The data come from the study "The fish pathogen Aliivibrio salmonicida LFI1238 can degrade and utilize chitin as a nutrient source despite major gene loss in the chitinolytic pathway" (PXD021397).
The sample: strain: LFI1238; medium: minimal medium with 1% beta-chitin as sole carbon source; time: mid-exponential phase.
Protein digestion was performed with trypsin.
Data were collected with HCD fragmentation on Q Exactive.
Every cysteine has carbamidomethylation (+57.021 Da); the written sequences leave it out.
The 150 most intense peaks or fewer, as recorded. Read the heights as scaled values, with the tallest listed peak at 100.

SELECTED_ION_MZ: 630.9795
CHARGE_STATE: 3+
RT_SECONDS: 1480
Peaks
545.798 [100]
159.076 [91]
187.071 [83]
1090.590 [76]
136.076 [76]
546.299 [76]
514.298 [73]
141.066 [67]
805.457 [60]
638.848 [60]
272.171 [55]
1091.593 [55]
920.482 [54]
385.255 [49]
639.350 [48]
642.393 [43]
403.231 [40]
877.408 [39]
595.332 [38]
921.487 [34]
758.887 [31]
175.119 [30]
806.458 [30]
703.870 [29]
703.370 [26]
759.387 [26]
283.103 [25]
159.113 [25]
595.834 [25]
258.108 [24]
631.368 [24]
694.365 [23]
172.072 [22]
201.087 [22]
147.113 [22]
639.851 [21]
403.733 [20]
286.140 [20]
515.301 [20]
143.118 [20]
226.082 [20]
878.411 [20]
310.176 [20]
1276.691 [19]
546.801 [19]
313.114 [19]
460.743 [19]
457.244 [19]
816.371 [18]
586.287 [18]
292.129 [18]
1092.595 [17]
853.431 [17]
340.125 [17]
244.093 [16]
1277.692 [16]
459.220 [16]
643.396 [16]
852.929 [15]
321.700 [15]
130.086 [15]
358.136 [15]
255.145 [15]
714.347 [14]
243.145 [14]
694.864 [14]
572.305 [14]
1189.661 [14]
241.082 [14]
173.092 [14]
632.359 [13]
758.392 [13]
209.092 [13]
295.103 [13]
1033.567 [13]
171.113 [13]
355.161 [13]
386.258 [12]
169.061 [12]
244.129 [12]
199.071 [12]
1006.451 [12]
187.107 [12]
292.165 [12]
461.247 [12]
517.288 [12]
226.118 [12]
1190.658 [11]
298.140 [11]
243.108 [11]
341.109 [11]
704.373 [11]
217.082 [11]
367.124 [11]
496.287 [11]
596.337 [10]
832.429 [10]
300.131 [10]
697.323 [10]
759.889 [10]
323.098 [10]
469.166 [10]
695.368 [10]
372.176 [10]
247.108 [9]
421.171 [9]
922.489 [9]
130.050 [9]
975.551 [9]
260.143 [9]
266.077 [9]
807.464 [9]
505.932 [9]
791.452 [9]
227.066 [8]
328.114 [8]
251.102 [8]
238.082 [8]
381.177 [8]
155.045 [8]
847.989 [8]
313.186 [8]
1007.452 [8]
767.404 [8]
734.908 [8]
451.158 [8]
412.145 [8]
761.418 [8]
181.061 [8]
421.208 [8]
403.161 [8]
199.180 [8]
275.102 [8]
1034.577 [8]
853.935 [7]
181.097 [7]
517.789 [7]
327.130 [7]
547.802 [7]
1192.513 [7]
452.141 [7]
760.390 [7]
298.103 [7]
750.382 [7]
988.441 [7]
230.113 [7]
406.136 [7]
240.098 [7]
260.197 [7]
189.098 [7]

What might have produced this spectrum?
GEGNQESVGLDYKELPR, probability 99%

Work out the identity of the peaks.
175.119 y1, 272.171 y2, 385.255 y3, 514.298 y4, 642.393 y5, 321.700 y5²⁺, 805.457 y6, 403.231 y6²⁺, 920.482 y7, 460.743 y7²⁺, 1033.567 y8, 517.288 y8²⁺, 1090.590 y9, 545.798 y9²⁺, 1189.661 y10, 595.332 y10²⁺, 1276.691 y11, 638.848 y11²⁺, 703.370 y12²⁺, 767.404 y13²⁺, 852.929 y15²⁺, 187.071 b2, 244.093 b3, 358.136 b4, 255.145 y2-NH3, 496.287 y4-H2O, 313.186 y5-NH3²⁺, 694.365 y12-H2O²⁺, 758.392 y13-H2O²⁺, 758.887 y13-NH3²⁺, 169.061 b2-H2O, 226.082 b3-H2O, 340.125 b4-H2O, 341.109 b4-NH3, 469.166 b5-NH3, 159.076 a2, 143.118 internal GL-CO, 159.113 internal SV-CO, 171.113 internal GL, 172.072 internal GN, 187.107 internal SV, 199.071 internal ES-H2O, 217.082 internal ES, 226.118 internal SVG-H2O, 230.113 internal QE-CO, 240.098 internal QE-H2O, 243.108 internal NQ, 244.129 internal SVG, 258.108 internal QE, 286.140 internal GLD, 292.165 internal YK, 300.131 internal GNQ, 421.208 internal YKE, 136.076 Imm-Y, 386.258 y3+i, 403.733 y6²⁺+i, 461.247 y7²⁺+i, 515.301 y4+i, 517.789 y8²⁺+i, 546.299 y9²⁺+i, 546.801 y9²⁺+2i, 595.834 y10²⁺+i, 596.337 y10²⁺+2i, 639.350 y11²⁺+i, 639.851 y11²⁺+2i, 643.396 y5+i, 694.864 y12-H2O²⁺+i, 695.368 y12-H2O²⁺+2i, 703.870 y12²⁺+i, 704.373 y12²⁺+2i, 759.387 y13-NH3²⁺+i, 759.889 y13-NH3²⁺+2i, 760.390 y13-NH3²⁺+3i, 806.458 y6+i, 807.464 y6+2i, 853.431 y15²⁺+i, 853.935 y15²⁺+2i, 921.487 y7+i, 922.489 y7+2i, 1034.577 y8+i, 1091.593 y9+i, 1092.595 y9+2i, 1190.658 y10+i, 1277.692 y11+i

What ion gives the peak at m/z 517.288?
The peak at m/z 517.288 belongs to y8²⁺, i.e. the last 8 residues (LDYKELPR), charge 2+.

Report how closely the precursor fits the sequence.
Theoretical m/z = 630.9779, thus error = +2.5 ppm.

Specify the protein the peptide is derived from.
Pyruvate kinase (pykA, B6ERK0), residues 103 to 119.